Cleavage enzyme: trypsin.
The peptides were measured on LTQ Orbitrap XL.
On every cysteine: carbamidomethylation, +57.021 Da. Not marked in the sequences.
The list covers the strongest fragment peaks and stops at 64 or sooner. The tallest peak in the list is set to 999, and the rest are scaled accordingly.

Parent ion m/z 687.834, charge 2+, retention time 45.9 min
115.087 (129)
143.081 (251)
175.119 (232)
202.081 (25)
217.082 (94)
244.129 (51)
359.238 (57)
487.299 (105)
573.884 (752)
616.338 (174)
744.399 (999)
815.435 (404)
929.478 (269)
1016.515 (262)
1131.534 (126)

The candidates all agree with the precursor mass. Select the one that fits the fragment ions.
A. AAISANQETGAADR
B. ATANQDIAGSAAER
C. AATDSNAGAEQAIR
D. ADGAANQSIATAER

C, which is AATDSNAGAEQAIR.

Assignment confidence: 99%
Peak identities: 115.09 is a2 | 143.08 is b2 | 175.12 is y1 | 202.08 is internal-SN | 217.08 is internal-TD | 244.13 is b3 | 359.24 is y3 | 487.30 is y4 | 616.34 is y5 | 744.40 is y7 | 815.44 is y8 | 929.48 is y9 | 1016.52 is y10 | 1131.53 is y11